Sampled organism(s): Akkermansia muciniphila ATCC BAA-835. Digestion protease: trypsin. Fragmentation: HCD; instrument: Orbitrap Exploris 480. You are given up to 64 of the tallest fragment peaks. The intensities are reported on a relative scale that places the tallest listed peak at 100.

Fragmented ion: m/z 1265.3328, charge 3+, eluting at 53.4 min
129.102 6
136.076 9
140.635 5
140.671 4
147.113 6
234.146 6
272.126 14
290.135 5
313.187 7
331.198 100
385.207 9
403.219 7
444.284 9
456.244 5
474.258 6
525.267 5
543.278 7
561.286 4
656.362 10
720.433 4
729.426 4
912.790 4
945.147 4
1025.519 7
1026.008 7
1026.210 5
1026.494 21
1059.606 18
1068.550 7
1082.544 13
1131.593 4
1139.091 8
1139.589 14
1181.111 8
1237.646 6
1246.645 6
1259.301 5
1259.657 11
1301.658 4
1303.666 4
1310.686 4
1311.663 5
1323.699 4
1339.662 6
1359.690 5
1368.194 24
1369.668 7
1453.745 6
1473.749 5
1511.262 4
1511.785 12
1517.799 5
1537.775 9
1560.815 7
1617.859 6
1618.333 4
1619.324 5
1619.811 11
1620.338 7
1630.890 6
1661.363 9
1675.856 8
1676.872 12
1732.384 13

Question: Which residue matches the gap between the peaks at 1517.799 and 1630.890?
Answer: The two peaks differ by 113.091; this matches leucine or isoleucine (L/I), residue mass 113.084.

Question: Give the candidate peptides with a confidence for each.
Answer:
#1 STTLASIVDFINQDRHDHIITLEDPIEYLIPSK (0.99)

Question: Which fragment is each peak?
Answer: 147.113 is y1, 234.146 is y2, 331.198 is y3, 444.284 is y4, 720.433 is y6, 1059.606 is y9, 1303.666 is y11, 1517.799 is y13, 1630.890 is y14, 1323.699 is y22(2+), 1453.745 is y24(2+), 1511.262 is y25(2+), 1560.815 is y26(2+), 290.135 is b3, 403.219 is b4, 474.258 is b5, 561.286 is b6, 1026.008 is b18(2+), 1082.544 is b19(2+), 1139.091 is b20(2+), 1310.686 is b23(2+), 1368.194 is b24(2+), 1537.775 is b27(2+), 1619.324 is b28(2+), 1675.856 is b29(2+), 1732.384 is b30(2+), 129.102 is y1-H2O, 313.187 is y3-H2O, 272.126 is b3-H2O, 385.207 is b4-H2O, 456.244 is b5-H2O, 543.278 is b6-H2O, 656.362 is b7-H2O, 1181.111 is b21-NH3(2+), 1237.646 is b22-NH3(2+), 1301.658 is b23-H2O(2+), 1359.690 is b24-NH3(2+), 1259.301 is parent-H2O(3+), 1259.657 is parent-NH3(3+), 136.076 is imm(Y), 1139.589 is b20(2+) 13C